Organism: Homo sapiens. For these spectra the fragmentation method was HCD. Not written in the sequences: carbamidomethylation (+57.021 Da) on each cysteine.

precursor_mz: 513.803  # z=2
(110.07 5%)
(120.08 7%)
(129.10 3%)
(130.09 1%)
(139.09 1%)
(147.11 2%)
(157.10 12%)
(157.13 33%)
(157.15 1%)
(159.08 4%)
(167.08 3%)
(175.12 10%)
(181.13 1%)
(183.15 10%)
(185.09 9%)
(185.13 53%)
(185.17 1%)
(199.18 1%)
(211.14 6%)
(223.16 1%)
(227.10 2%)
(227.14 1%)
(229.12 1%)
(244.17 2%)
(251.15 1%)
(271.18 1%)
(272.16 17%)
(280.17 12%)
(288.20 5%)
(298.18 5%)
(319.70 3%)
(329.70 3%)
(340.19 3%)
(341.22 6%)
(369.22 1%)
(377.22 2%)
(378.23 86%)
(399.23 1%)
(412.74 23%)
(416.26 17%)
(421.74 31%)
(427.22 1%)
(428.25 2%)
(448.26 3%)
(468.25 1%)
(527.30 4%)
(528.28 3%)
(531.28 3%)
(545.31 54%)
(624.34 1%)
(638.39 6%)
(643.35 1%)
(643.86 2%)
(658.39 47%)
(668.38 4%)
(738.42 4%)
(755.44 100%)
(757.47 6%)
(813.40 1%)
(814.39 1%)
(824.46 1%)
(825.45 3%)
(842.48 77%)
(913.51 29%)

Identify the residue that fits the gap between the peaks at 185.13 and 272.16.
Gap of 87.03 observed, consistent with residue mass 87.03 for serine (S).

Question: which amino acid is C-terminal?
R (arginine).

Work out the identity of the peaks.
y1 (175.12), y2 (288.20), y3 (416.26), y4 (545.31), y5 (658.39), y5 2+ (329.70), y6 (755.44), y6 2+ (378.23), y7 (842.48), y7 2+ (421.74), y8 (913.51), b2 (185.13), b3 (272.16), y2-NH3 (271.18), y3-NH3 (399.23), y4-H2O (527.30), y4-NH3 (528.28), y6-NH3 (738.42), y7-H2O (824.46), y7-NH3 (825.45), y7-H2O 2+ (412.74), y8-H2O 2+ (448.26), a2 (157.13), a3 (244.17), internal-SP-CO (157.10), internal-AS (159.08), internal-SP-H2O (167.08), internal-PL-CO (183.15), internal-SP (185.09), internal-PL (211.14), internal-SPL-H2O (280.17), internal-SPL (298.18), internal-PLE (340.19), internal-SPLE (427.22), internal-PLEQ (468.25)

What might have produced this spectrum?
LASPLEQLR (prob. 0.99)

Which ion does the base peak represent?
The signal at m/z 755.44 corresponds to y6, namely the last 6 residues (PLEQLR), charge 1+.

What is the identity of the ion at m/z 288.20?
At m/z 288.20: y2, corresponding to the last 2 residues (LR), charge 1+.

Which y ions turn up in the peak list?
y1, y2, y3, y4, y5, y6, y7 and y8.

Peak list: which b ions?
b2 and b3.